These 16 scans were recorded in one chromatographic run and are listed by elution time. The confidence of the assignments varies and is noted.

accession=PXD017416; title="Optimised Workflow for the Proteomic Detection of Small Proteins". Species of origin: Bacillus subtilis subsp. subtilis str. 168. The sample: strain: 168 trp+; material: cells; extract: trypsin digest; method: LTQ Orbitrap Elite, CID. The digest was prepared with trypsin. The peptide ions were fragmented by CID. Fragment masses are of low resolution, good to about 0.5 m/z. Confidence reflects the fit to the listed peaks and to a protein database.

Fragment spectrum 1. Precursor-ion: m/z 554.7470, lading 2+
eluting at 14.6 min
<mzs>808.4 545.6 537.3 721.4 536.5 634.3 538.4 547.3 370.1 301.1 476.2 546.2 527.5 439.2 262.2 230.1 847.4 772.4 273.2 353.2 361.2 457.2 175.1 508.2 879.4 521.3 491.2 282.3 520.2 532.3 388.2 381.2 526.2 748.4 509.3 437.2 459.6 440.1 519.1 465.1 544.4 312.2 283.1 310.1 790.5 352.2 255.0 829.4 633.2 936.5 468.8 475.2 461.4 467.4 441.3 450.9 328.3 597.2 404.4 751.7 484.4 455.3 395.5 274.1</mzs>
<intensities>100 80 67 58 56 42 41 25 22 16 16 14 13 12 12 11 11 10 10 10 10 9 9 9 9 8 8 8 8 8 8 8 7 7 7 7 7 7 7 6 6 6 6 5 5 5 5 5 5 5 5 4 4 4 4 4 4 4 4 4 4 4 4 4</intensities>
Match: N(deam)GGASSSADVSR [0.99]
Modified residues: deamidation on N1 | Calculated mass: 1107.4792 Da | Explained intensity: 54% | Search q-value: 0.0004 | Source protein: ATP-dependent protease ATPase subunit ClpY (clpY, P39778) | Organism: Bacillus subtilis | Observed mass: 1107.479 Da | Order not shown by the fragments: N1-G2
Annotated peaks: 175.1 y1; 230.1 b3; 262.2 y2; 273.2 a4; 301.1 b4; 361.2 y3; 370.1 b5-H2O; 388.2 b5; 457.2 b6-H2O; 468.8 y10²⁺; 475.2 b6; 476.2 y4; 545.6 precursor-H2O²⁺; 547.3 y5; 633.2 b8; 634.3 y6; 721.4 y7; 748.4 b9; 790.5 y8-H2O; 808.4 y8; 829.4 b10-H2O; 847.4 b10; 879.4 y9; 936.5 y10

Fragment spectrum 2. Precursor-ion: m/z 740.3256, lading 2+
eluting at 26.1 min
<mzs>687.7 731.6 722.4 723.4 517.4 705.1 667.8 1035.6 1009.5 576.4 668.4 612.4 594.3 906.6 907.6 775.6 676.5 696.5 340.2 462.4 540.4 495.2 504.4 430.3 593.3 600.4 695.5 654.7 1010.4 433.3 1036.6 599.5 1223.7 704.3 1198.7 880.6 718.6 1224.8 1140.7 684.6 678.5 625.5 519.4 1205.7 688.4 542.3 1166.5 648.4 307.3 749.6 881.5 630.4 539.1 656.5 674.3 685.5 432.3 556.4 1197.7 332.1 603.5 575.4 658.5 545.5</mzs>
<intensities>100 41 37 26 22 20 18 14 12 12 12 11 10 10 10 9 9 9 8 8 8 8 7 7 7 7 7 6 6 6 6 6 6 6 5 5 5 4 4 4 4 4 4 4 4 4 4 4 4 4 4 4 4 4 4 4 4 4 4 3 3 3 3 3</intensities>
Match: unidentified
Observed mass: 1478.637 Da

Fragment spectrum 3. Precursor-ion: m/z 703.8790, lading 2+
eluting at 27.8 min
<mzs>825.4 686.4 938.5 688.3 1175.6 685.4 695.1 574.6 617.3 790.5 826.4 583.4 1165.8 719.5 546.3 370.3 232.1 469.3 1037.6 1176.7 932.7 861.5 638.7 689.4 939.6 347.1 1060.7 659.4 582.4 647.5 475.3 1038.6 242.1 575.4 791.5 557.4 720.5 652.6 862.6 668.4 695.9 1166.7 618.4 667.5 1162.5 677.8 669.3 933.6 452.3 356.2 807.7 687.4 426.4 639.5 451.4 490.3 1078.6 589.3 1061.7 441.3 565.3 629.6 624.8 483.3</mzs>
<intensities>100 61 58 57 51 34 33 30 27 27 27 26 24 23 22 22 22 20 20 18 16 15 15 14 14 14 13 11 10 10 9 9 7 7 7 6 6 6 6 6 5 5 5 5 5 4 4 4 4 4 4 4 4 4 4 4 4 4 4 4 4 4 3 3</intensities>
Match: IQQVIHAAAQN(deam)GR [0.99]
Modified residues: deamidation on N11 | Calculated mass: 1405.7426 Da | Explained intensity: 76% | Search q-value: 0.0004 | Source protein: Ribonuclease J2 (rnjB, O31760) | Organism: Bacillus subtilis | Observed mass: 1405.743 Da | Order not shown by the fragments: G12-R13
Annotated peaks: 232.1 y2; 242.1 b2; 347.1 y3; 370.3 b3; 441.3 a4; 451.4 b4-H2O; 452.3 b4-NH3; 469.3 b4; 475.3 y4; 546.3 y5; 565.3 b5-NH3; 582.4 b5; 583.4 y11²⁺; 617.3 y6; 618.4 y6 isotope; 647.5 y12²⁺; 688.3 y7; 689.4 y7 isotope; 695.1 precursor-H2O²⁺; 719.5 b6; 720.5 b6 isotope; 790.5 b7; 791.5 b7 isotope; 825.4 y8; 826.4 y8 isotope; 861.5 b8; 862.6 b8 isotope; 932.7 b9; 933.6 b9 isotope; 938.5 y9; 939.6 y9 isotope; 1037.6 y10; 1038.6 y10 isotope; 1060.7 b10; 1061.7 b10 isotope; 1165.8 y11; 1166.7 y11 isotope; 1175.6 b11; 1176.7 b11 isotope

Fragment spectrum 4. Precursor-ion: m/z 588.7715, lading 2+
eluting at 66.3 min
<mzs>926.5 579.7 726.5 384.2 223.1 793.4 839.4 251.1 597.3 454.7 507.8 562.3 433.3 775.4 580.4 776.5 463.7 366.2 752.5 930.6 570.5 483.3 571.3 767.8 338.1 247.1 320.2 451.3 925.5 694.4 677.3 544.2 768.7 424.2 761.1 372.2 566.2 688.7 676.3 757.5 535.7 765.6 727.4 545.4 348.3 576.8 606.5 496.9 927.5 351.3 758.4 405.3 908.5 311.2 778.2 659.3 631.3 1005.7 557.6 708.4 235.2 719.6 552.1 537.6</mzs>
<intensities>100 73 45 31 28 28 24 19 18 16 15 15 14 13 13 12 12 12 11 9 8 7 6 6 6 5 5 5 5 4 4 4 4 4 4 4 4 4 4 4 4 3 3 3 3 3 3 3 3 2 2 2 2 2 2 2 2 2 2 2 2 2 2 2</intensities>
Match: SYSLENVHPM [0.99]
Modified residues: none | Calculated mass: 1175.5281 Da | Explained intensity: 76% | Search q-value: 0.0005 | Source protein: Citrate synthase 2 (citZ, P39120) | Organism: Bacillus subtilis | Observed mass: 1175.528 Da | Order not shown by the fragments: S1-Y2, P9-M10
Annotated peaks: 223.1 a2; 247.1 y2; 251.1 b2; 320.2 b3-H2O; 338.1 b3; 366.2 y3-H2O; 384.2 y3; 433.3 b4-H2O; 451.3 b4; 454.7 y8-H2O²⁺; 463.7 y8²⁺; 483.3 y4; 562.3 b5-H2O; 579.7 precursor-H2O²⁺; 597.3 y5; 676.3 b6-H2O; 677.3 b6-NH3; 694.4 b6; 708.4 y6-H2O; 726.5 y6; 727.4 y6 isotope; 775.4 b7-H2O; 793.4 b7; 839.4 y7; 908.5 y8-H2O; 926.5 y8; 927.5 y8 isotope; 930.6 b8

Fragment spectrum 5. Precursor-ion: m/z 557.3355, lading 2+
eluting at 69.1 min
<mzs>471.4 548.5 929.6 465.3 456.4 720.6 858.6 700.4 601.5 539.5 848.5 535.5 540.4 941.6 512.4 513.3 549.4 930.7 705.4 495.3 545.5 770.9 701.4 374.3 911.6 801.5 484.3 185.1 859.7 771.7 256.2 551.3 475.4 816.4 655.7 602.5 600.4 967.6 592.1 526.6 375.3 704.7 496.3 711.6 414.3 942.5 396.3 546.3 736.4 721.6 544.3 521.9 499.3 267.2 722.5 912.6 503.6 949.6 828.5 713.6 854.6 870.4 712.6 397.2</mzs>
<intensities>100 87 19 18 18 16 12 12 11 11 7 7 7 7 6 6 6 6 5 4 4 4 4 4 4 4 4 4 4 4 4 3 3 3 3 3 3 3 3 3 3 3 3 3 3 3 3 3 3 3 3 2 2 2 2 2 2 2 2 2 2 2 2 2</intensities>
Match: ALAGTVNINLK [0.99]
Modified residues: none | Calculated mass: 1112.6554 Da | Explained intensity: 47% | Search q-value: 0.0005 | Source protein: Aconitate hydratase A (citB, P09339) | Organism: Bacillus subtilis | Observed mass: 1112.656 Da | Order not shown by the fragments: A1-L2, N7-I8
Annotated peaks: 185.1 b2; 256.2 b3; 374.3 y3; 396.3 b5-H2O; 414.3 b5; 456.4 y9-H2O²⁺; 465.3 y9²⁺; 495.3 b6-H2O; 548.5 precursor-H2O²⁺; 601.5 y5; 602.5 y5 isotope; 700.4 y6; 701.4 y6 isotope; 801.5 y7; 854.6 b9; 858.6 y8; 859.7 y8 isotope; 911.6 y9-H2O; 929.6 y9; 930.7 y9 isotope; 949.6 b10-H2O; 967.6 b10

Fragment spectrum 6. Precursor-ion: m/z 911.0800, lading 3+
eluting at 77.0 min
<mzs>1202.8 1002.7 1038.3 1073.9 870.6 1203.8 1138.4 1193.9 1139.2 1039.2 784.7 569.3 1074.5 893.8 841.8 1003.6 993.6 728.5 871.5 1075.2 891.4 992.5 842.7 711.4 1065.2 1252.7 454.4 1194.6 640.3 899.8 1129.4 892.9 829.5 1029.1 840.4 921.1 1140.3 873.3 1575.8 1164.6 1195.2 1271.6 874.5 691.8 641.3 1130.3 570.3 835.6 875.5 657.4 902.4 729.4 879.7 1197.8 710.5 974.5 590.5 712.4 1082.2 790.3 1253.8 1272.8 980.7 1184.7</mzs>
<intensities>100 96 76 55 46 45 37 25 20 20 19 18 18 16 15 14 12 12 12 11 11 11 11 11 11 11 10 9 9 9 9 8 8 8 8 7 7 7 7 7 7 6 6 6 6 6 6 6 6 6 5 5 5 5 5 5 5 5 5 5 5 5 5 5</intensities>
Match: GGNVEEAAYTGDGEHVNSDFLN(deam)GLHK [0.95]
Modified residues: deamidation on N22 | Calculated mass: 2730.2158 Da | Explained intensity: 64% | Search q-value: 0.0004 | Source protein: Leucine--tRNA ligase (leuS, P36430) | Organism: Bacillus subtilis | Observed mass: 2730.218 Da | Order not shown by the fragments: G1-V4, G11-D12, G13-D19, F20-L21, G23-K26
Annotated peaks: 454.4 y4; 569.3 y5; 570.3 y5 isotope; 640.3 b7-NH3; 657.4 b7; 711.4 b8-NH3; 712.4 b8-NH3 isotope; 728.5 b8; 729.4 b8 isotope; 784.7 y14²⁺; 829.5 y7; 841.8 y15²⁺ or b17-H2O²⁺; 870.6 y16²⁺; 891.4 b9; 921.1 y17²⁺; 974.5 b10-H2O; 992.5 b10; 993.6 y18-H2O²⁺; 1002.7 y18²⁺; 1029.1 y19-H2O²⁺; 1038.3 y19²⁺; 1073.9 y20²⁺; 1082.2 b21²⁺; 1138.4 y21²⁺; 1164.6 b12; 1193.9 y22-H2O²⁺; 1202.8 y22²⁺

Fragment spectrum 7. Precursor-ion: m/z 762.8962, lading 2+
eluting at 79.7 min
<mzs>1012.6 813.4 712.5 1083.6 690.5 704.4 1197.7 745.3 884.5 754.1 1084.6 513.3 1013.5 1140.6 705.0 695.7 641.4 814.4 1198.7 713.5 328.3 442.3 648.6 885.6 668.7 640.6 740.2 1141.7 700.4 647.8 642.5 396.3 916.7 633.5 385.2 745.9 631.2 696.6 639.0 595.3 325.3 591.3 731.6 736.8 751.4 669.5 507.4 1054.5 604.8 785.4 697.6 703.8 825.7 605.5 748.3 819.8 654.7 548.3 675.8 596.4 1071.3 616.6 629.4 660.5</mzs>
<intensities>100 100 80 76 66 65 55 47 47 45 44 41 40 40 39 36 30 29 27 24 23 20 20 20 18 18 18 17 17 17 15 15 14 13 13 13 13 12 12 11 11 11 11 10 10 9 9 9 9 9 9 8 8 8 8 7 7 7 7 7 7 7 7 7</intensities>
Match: (cam)-FAHTDAIAQAGGPLV [0.55] / FAH(cam)TDAIAQAGGPLV [0.20] / another sequence or form [0.25]
Observed mass: 1523.778 Da
Annotated peaks (best match): 328.3 y3; 385.2 a3 or y4; 442.3 y5; 513.3 y6; 616.6 y13-H2O²⁺; 629.4 b5; 641.4 y7; 642.5 y7 isotope; 700.4 b6; 704.4 b14²⁺; 712.5 y8; 713.5 y8 isotope; 754.1 precursor-H2O²⁺; 785.4 a7; 813.4 b7; 814.4 b7 isotope; 825.7 y9; 884.5 b8; 885.6 b8 isotope; 1012.6 b9; 1013.5 b9 isotope; 1083.6 b10; 1084.6 b10 isotope; 1140.6 b11; 1141.7 b11 isotope; 1197.7 b12; 1198.7 b12 isotope

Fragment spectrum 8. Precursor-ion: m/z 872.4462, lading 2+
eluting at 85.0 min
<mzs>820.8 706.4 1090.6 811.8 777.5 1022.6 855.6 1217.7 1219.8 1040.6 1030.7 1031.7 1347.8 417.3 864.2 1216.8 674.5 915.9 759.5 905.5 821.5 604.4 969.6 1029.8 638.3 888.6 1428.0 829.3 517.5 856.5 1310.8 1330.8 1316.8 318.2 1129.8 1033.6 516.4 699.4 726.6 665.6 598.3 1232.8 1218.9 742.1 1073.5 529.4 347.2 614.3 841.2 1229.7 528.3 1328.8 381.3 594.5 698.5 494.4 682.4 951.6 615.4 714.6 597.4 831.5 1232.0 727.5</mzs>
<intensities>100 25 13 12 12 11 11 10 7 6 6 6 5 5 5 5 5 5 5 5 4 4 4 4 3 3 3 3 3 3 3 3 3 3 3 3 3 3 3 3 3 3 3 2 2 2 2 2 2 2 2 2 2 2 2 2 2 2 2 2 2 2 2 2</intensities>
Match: LDAEVSVDGNN(deam)LVVNGK [0.35] / LDAEVSVDGN(deam)NLVVNGK [0.30] / another sequence or form [0.35]
Observed mass: 1742.878 Da
Annotated peaks (best match): 318.2 y3; 417.3 y4; 516.4 y5; 528.3 b5; 597.4 b6-H2O; 714.6 b7; 726.6 y7-H2O; 1030.7 y10; 1129.8 y11; 1216.8 y12; 1310.8 b13-NH3; 1428.0 y14-NH3

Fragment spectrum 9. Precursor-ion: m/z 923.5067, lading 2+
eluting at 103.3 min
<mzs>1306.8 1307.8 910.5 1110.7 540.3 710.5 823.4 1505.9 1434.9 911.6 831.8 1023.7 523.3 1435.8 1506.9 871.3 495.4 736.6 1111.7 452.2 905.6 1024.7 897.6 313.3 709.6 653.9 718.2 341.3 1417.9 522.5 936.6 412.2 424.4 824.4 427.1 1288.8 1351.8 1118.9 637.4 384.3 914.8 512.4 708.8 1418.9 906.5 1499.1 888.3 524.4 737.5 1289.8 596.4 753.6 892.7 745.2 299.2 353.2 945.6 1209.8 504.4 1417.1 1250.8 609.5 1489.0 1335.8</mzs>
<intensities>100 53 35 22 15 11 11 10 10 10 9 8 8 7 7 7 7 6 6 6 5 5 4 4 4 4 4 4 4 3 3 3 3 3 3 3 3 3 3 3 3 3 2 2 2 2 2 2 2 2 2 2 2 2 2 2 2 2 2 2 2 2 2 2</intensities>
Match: AIGVAQPVSISINTFGSGK [0.99]
Modified residues: none | Calculated mass: 1844.9996 Da | Explained intensity: 85% | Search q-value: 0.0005 | Source protein: S-adenosylmethionine synthase (metK, P54419) | Organism: Bacillus subtilis | Observed mass: 1844.999 Da | Order not shown by the fragments: G3-V4, S9-I10, S11-I12, G16-K19
Annotated peaks: 313.3 a4; 341.3 b4; 384.3 a5; 412.2 b5; 495.4 y5; 522.5 b6-H2O; 523.3 b6-NH3; 524.4 b6-NH3 isotope; 540.3 b6; 596.4 y6; 637.4 b7; 653.9 y13²⁺; 710.5 y7; 718.2 y14²⁺; 736.6 b8; 737.5 b8 isotope; 753.6 y15²⁺; 823.4 y8 or b9; 831.8 y17²⁺; 888.3 y18²⁺; 910.5 y9; 911.6 y9 isotope; 914.8 precursor-H2O²⁺; 936.6 b10; 1023.7 y10 or b11; 1110.7 y11; 1111.7 y11 isotope; 1118.9 b12-H2O; 1250.8 b13; 1288.8 y13-H2O; 1306.8 y13; 1307.8 y13 isotope; 1351.8 b14; 1417.9 y14-NH3; 1418.9 y14-NH3 isotope; 1434.9 y14; 1435.8 y14 isotope; 1499.1 b15; 1505.9 y15; 1506.9 y15 isotope

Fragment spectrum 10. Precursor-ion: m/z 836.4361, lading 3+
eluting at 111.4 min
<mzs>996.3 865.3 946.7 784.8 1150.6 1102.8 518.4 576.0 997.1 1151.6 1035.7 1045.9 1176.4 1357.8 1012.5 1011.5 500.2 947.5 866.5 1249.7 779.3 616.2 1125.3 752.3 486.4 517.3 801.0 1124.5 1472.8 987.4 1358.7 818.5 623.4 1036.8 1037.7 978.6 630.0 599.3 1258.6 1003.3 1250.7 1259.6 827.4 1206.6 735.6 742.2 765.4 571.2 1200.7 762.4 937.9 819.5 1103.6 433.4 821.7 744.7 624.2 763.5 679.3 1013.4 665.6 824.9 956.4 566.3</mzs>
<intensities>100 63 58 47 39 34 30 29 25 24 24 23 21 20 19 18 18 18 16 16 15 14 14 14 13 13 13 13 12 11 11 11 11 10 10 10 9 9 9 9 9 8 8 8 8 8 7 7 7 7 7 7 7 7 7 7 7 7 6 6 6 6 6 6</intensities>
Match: GVFNVVYGAHDVVN(deam)GILEHPEIK [0.98]
Modified residues: deamidation on N14 | Calculated mass: 2506.2856 Da | Explained intensity: 76% | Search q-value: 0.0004 | Source protein: Malonate-semialdehyde dehydrogenase (iolA, P42412) | Organism: Bacillus subtilis | Observed mass: 2506.286 Da | Order not shown by the fragments: G1-V2, G8-A9, H10-V12, P20-E21, I22-K23
Annotated peaks: 433.4 y7²⁺; 486.4 y4; 500.2 b5-NH3; 517.3 b5; 518.4 y9²⁺; 576.0 y10²⁺; 599.3 b6-NH3; 623.4 y5; 630.0 b12²⁺; 679.3 b13²⁺; 752.3 y6; 762.4 b7-NH3; 765.4 b15²⁺; 779.3 b7; 784.8 y21³⁺; 801.0 y14²⁺; 818.5 b8-H2O; 827.4 y15-H2O²⁺; 865.3 y7 or y16²⁺; 946.7 y17²⁺; 978.6 y8; 996.3 y18²⁺; 1011.5 b19²⁺; 1035.7 y9; 1036.8 y9 isotope; 1045.9 y19²⁺; 1102.8 y20²⁺; 1124.5 b21²⁺; 1150.6 y10; 1151.6 y10 isotope; 1176.4 y21²⁺; 1249.7 y11; 1250.7 y11 isotope; 1258.6 b12; 1259.6 b12 isotope; 1357.8 b13; 1358.7 b13 isotope; 1472.8 b14

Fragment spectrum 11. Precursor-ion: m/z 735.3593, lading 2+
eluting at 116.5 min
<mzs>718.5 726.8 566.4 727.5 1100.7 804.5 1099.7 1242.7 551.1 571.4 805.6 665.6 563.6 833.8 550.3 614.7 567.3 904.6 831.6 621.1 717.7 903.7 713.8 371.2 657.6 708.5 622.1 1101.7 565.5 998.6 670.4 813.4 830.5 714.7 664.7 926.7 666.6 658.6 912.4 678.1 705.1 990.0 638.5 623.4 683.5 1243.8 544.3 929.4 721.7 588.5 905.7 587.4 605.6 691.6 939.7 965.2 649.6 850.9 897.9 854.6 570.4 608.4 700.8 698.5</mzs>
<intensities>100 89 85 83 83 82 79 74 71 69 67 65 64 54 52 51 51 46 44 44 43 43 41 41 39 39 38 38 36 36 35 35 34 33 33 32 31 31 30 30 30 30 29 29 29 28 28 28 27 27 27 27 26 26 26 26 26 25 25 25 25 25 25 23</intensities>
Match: (+26)-DNDPVVFLEHMK [0.65] / another sequence or form [0.35]
Observed mass: 1468.704 Da
Annotated peaks: 371.2 b3; 544.3 y4; 550.3 b5-NH3 or y9²⁺; 657.6 y5; 726.8 precursor-H2O²⁺; 804.5 y6; 813.4 b7; 903.7 y7; 1099.7 y9

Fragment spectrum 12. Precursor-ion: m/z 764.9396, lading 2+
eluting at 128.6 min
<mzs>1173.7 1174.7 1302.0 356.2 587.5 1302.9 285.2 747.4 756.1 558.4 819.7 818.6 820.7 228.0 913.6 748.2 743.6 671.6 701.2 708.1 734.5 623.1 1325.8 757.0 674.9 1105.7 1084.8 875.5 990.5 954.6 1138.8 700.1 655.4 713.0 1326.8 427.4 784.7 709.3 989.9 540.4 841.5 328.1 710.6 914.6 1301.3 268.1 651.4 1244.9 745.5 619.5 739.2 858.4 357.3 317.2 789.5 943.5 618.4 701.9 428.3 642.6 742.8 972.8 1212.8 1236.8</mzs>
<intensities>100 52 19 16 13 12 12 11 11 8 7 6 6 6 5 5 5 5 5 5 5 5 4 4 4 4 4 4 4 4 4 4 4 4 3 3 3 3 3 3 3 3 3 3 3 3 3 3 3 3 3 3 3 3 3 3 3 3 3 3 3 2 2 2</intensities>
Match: no confident match
Observed mass: 1527.865 Da

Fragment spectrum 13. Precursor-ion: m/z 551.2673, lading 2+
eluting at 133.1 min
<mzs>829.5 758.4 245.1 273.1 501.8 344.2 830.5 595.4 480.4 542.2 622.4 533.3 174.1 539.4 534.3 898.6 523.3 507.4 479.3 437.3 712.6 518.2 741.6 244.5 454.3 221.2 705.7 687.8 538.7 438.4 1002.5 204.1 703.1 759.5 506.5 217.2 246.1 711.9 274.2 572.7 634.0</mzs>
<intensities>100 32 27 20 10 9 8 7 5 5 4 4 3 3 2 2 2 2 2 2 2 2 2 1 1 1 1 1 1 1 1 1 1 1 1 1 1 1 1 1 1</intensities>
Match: unknown
Observed mass: 1100.520 Da

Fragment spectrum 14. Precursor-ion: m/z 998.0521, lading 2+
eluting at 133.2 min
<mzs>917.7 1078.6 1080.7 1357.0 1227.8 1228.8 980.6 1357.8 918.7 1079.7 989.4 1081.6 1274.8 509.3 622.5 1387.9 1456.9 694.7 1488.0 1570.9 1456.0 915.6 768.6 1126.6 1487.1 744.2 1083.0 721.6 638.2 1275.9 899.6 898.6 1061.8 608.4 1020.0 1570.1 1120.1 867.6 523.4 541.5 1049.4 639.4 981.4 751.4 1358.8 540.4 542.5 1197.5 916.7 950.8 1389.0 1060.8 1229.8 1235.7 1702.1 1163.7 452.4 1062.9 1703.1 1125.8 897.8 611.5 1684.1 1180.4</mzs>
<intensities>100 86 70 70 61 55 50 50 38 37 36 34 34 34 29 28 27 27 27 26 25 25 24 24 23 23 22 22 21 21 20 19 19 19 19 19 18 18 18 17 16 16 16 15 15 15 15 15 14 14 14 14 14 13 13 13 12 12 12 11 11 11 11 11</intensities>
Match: (+26)-KGTLNVEFYPVLVGSAFK [0.55] / another sequence or form [0.45]
Observed mass: 1994.090 Da
Annotated peaks: 452.4 y4; 509.3 y5; 523.4 b5-NH3; 540.4 b5; 608.4 y6; 611.5 a6; 622.5 b6-NH3; 638.2 b11²⁺; 694.7 b12²⁺; 721.6 y7; 744.2 b13²⁺; 751.4 b7-NH3; 768.6 b7; 898.6 b8-NH3; 899.6 y9-H2O; 915.6 b8; 916.7 b8 isotope; 917.7 y9; 918.7 y9 isotope; 989.4 precursor-H2O²⁺; 1078.6 b9; 1079.7 b9 isotope; 1080.7 y10; 1081.6 y10 isotope; 1227.8 y11; 1228.8 y11 isotope; 1274.8 b11; 1275.9 b11 isotope; 1357.0 y12; 1357.8 y12 isotope; 1387.9 b12; 1389.0 b12 isotope; 1456.0 y13; 1456.9 y13 isotope; 1487.1 b13; 1570.1 y14; 1684.1 b16-H2O; 1702.1 b16; 1703.1 b16 isotope

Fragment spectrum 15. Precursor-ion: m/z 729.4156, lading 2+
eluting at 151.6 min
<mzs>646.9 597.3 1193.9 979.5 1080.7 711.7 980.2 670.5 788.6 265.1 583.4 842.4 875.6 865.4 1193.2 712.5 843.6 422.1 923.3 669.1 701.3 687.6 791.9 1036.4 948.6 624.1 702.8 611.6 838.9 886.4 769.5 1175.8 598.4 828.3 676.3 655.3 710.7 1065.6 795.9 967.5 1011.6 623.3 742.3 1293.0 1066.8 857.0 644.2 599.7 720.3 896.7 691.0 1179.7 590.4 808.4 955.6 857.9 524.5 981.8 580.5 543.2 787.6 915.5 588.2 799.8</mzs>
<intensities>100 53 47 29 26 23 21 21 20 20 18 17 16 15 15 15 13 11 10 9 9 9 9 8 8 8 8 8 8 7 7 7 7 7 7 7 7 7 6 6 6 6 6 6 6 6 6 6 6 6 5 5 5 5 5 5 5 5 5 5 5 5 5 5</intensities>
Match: LLDIQSPELAIVF [0.99]
Modified residues: none | Calculated mass: 1456.8177 Da | Explained intensity: 24% | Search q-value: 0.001 | Source protein: DEAD-box ATP-dependent RNA helicase CshA (cshA, P96614) | Organism: Bacillus subtilis | Observed mass: 1456.817 Da | Order not shown by the fragments: L1-Q5, P7-E8, L9-A10
Annotated peaks: 265.1 y2; 583.4 b5; 670.5 b6; 788.6 y7; 875.6 y8; 896.7 b8; 1080.7 b10; 1175.8 b11-H2O; 1193.9 b11; 1293.0 b12

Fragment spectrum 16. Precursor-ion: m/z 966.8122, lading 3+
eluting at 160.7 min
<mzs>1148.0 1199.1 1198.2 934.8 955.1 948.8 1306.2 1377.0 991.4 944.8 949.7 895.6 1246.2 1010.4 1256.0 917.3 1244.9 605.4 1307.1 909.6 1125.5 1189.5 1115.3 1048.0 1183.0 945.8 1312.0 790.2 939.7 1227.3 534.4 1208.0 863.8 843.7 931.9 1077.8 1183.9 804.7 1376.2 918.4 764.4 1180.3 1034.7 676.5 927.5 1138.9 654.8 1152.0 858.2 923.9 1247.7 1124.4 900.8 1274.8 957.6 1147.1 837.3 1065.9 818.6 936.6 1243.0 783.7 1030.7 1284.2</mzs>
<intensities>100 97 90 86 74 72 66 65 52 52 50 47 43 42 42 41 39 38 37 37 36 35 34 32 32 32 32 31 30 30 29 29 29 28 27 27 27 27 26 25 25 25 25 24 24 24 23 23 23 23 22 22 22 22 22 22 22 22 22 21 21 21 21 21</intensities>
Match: GYAVGQFNLNN(deam)LEFTQAILQAAEEEK [0.30] / GYAVGQFNLN(deam)NLEFTQAILQAAEEEK [0.25] / GYAVGQFNLNNLEFTQ(deam)AILQAAEEEK [0.20] / GYAVGQFN(deam)LNNLEFTQAILQAAEEEK [0.05] / another sequence or form [0.20]
Observed mass: 2897.415 Da
Annotated peaks (best match): 534.4 y4; 605.4 y5; 676.5 y6; 837.3 b8; 917.3 y8; 918.4 y8 isotope; 934.8 b17²⁺; 991.4 b18²⁺; 1030.7 y9; 1048.0 b19²⁺; 1148.0 b21²⁺; 1183.0 b22²⁺; 1247.7 b23²⁺; 1312.0 b24²⁺; 1377.0 b25²⁺